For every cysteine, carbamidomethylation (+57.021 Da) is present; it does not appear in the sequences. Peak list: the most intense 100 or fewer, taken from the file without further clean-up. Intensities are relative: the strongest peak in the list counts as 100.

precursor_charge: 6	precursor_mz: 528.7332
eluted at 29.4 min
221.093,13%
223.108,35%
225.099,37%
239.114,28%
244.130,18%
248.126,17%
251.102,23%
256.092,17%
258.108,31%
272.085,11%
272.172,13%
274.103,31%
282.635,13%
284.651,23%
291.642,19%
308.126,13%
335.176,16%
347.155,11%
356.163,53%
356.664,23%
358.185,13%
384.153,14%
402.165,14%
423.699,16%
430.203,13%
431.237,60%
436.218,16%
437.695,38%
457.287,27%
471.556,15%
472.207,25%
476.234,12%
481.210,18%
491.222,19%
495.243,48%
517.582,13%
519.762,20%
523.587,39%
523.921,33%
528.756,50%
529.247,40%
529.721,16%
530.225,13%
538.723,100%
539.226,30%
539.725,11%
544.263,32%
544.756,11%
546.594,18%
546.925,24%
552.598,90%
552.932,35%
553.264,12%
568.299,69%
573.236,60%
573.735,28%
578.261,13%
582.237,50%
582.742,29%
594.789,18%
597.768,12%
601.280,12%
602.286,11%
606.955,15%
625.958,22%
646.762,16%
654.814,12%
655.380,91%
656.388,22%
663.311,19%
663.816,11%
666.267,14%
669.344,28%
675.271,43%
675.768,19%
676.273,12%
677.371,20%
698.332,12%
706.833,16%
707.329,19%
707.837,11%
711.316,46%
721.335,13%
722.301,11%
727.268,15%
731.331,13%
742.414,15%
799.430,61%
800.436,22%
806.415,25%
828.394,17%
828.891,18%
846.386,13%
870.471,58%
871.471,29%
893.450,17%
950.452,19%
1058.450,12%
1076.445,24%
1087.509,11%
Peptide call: RGSGHSEYSDSEGYSGVSHTHSGHTHGQAR
Conf.: firm, 99%
PTMs: none | Theoretical neutral mass: 3166.3586 Da | Precursor error: -1.0 ppm | Matched intensity: 65% | Cleavages seen: 20 of 29 | From protein: Filaggrin-2 (FLG2, Q5D862)
What each peak is:
ion	m/z
y4	431.237
y5	568.299
y5(2+)	284.651
y6	669.344
y6(2+)	335.176
y9	950.452
y10	1087.509
y10(2+)	544.263
y11(2+)	594.789
y12(2+)	663.311
y13(2+)	706.833
y13(3+)	471.556
y15(3+)	523.587
y16(2+)	828.394
y16(3+)	552.598
y17(3+)	606.955
y18(3+)	625.958
b4	358.185
b5	495.243
b5(2+)	248.126
b6(2+)	291.642
b7	711.316
b7(2+)	356.163
b8(2+)	437.695
b9(2+)	481.210
b10	1076.445
b10(2+)	538.723
b11(2+)	582.237
b12(2+)	646.762
b13(2+)	675.271
y8-17(2+)	423.699
b6-18(2+)	282.635
b7-18(2+)	347.155
b9-18(2+)	472.207
b11-18(2+)	573.236
b13-18(2+)	666.267
int GY	221.093
int YS-28	223.108
int HS	225.099
int HT	239.114
int SGV	244.130
int YS	251.102
int SEG-18	256.092
int SEG	274.103
int GYS	308.126
b7(2+) isotope	356.664
y15(3+) isotope	523.921
b10(2+) isotope	539.226
b10(2+) 2nd isotope	539.725
y16(3+) isotope	552.932
y16(3+) 2nd isotope	553.264
b11-18(2+) isotope	573.735
b11(2+) isotope	582.742
y12(2+) isotope	663.816
b13(2+) isotope	675.768
b13(2+) 2nd isotope	676.273
y13(2+) isotope	707.329
y13(2+) 2nd isotope	707.837
y16(2+) isotope	828.891

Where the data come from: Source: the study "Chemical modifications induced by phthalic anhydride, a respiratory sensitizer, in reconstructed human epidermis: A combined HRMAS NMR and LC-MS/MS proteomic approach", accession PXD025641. This sample is of Homo sapiens origin. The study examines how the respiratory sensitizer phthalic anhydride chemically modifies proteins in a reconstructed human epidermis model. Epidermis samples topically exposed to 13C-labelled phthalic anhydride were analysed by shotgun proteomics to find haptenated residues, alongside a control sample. Sample details: material: reconstructed human epidermis; treatment: phthalic anhydride (13C). The enzyme used for digestion was trypsin. MS used: Q Exactive HF.